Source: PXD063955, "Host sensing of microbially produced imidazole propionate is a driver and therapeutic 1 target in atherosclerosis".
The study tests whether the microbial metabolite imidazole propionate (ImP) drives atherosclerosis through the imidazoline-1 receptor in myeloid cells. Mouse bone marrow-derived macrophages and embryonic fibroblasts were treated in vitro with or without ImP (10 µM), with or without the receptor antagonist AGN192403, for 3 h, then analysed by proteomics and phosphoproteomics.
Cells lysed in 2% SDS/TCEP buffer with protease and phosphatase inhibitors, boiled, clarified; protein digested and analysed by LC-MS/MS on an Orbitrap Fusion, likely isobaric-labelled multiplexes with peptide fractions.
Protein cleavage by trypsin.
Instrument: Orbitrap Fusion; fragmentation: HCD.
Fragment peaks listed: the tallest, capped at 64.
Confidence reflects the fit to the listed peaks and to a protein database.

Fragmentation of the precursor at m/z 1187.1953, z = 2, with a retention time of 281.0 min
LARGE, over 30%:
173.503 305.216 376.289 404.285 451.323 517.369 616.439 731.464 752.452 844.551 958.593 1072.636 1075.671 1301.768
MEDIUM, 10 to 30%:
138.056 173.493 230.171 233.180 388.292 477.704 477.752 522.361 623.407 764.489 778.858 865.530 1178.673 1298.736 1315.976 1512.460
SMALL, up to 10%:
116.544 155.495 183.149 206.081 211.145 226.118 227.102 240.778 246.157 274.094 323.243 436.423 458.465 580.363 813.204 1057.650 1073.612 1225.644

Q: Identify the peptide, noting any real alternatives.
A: [TMTpro]-VLVDINNPEPLIQ[Deamidated]TAK[TMTpro] 0.99

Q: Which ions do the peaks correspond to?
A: 451.323 y_1, 522.361 y_2, 623.407 y_3, 752.452 y_4, 865.530 y_5, 1075.671 y_7, 1301.768 y_9, 404.285 b_1, 517.369 b_2, 616.439 b_3, 731.464 b_4, 844.551 b_5, 958.593 b_6, 1072.636 b_7, 1298.736 b_9, 376.289 a_1, 183.149 PL-CO internal, 211.145 PL internal, 227.102 PE internal, 305.216 intact tag

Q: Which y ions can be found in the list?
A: y1, y2, y3, y4, y5, y7 and y9.

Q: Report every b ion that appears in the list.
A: b1, b2, b3, b4, b5, b6, b7 and b9.

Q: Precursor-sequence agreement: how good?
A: Calculated m/z 1187.1979 implies an error of -2.2 ppm.